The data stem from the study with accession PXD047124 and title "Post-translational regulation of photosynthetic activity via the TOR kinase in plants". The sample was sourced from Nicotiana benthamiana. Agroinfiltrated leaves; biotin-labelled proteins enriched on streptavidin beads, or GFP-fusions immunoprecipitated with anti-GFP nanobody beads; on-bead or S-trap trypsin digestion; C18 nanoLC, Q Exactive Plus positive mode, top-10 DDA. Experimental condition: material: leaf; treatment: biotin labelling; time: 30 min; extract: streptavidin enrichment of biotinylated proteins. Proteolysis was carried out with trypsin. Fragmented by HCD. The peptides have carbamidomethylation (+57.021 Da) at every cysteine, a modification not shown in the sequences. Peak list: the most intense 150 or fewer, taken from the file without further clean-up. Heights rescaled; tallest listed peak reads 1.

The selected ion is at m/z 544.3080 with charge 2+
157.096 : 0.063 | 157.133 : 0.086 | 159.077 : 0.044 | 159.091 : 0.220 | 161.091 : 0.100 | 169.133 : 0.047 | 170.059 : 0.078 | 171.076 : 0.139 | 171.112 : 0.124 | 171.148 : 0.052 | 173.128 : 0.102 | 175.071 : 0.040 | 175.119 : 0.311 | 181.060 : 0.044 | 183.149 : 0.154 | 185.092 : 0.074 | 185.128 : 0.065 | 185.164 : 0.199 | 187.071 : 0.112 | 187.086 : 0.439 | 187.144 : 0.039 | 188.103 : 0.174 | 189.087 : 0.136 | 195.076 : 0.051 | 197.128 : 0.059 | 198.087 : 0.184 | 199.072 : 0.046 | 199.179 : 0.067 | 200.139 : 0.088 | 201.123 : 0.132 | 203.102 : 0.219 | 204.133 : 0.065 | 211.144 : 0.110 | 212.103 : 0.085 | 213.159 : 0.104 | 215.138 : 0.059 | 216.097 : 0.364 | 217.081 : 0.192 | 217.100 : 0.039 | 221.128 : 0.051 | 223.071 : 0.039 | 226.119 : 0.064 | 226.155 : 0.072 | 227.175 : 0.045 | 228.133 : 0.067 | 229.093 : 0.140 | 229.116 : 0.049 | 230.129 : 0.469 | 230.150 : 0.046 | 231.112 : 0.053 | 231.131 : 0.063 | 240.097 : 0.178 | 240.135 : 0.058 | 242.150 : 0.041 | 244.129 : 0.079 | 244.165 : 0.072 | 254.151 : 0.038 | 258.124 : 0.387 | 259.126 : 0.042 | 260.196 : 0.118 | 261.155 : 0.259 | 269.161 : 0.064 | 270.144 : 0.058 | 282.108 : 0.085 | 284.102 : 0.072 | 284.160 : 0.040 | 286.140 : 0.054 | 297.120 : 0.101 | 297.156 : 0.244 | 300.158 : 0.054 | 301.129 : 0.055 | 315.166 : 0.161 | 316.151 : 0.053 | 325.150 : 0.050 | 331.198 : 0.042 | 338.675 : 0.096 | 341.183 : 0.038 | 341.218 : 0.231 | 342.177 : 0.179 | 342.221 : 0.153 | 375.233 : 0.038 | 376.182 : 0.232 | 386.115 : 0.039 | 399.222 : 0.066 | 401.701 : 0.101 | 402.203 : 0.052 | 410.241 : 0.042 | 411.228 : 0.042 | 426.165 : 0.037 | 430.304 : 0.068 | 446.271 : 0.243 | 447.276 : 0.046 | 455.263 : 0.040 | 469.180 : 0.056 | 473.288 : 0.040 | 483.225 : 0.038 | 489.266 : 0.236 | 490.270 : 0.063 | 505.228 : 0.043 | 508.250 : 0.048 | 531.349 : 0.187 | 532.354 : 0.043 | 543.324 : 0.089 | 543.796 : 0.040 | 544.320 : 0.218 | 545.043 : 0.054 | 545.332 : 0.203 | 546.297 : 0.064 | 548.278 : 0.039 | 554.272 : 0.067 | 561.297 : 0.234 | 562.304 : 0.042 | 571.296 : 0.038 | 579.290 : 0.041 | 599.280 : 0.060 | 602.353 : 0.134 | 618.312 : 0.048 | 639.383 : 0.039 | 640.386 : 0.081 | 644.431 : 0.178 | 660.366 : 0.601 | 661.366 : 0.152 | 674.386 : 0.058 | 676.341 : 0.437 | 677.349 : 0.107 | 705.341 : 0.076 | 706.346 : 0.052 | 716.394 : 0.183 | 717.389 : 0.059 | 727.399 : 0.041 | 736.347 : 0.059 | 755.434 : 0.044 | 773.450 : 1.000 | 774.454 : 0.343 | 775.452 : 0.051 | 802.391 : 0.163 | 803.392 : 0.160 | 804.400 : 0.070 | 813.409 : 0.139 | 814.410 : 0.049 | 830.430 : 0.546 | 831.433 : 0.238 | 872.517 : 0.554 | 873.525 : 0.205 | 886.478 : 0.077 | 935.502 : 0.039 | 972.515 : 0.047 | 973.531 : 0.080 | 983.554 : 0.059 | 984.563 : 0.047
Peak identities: y(1) (175.12) | y(3) (375.23) | y(4) (446.27) | y(5) (561.30) | y(6) (660.37) | y(7) (773.45) | y(8) (872.52) | b(2) (216.10) | b(3) (315.17) | y(7)-18 (755.43) | b(2)-18 (198.09) | b(2)-17 (199.07) | b(3)-18 (297.16) | b(4)-18 (410.24) | a(2) (188.10) | internal VDA (286.14) | internal LVDA (399.22) | b(2) isotope (217.10) | y(4) isotope (447.28) | y(5) isotope (562.30) | y(6) isotope (661.37) | y(7) isotope (774.45) | y(7) 2nd isotope (775.45) | y(8) isotope (873.53)
Best match: NTVLVDAISR - tentative, 50% or NTVLVDALSR - tentative, 50%
The I/L forms fit the peaks equally well.